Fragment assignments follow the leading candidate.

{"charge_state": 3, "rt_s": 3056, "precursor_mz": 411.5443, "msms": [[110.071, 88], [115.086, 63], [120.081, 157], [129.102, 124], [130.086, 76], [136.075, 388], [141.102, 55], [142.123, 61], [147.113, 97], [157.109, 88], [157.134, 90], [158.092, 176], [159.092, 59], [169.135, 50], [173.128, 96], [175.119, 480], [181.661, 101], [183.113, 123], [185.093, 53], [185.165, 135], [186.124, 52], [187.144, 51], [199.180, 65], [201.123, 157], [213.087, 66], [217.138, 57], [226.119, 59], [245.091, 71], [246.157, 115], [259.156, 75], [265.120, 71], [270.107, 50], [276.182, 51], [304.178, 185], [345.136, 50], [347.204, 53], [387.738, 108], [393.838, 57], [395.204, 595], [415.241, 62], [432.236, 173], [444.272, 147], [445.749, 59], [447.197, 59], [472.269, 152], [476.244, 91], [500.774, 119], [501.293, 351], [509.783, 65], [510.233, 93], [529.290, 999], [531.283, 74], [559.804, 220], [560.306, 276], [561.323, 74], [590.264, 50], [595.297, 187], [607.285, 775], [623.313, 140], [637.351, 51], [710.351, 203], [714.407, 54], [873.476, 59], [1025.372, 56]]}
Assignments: y1+ +R (175.12), y3+ +GY (395.20), y4+ +D (510.23), y5+ +P (607.29), b2+ +RF (304.18), b4+ +PA (472.27), b5+ +G (529.29), y1-H2O+ (157.11), y1-NH3+ (158.09), y5-NH3+ (590.26), a2+ (276.18), a4+ (444.27), a5+ (501.29), PD-CO internal (185.09), PD internal (213.09), PAG internal (226.12), PDG internal (270.11), F immonium (120.08), Y immonium (136.08)
First choice: RFPAGPPDGYR, 99%
Modified residues: none | Molecular formula: C56H81N17O15 | Calculated monoisotopic mass: 1231.6098 Da | Precursor mass error: +1.0 ppm | Share of listed intensity explained: 54% | Backbone bonds with an ion: 7 of 10 | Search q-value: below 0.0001 | Precursor neutral mass: 1231.611 Da | Order taken from the database: R1-F2, P3-A4, G9-Y10

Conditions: The specimen is from Mycobacterium tuberculosis H37Rv. The proteins had been digested by trypsin. What were the spectra measured on? Orbitrap Eclipse.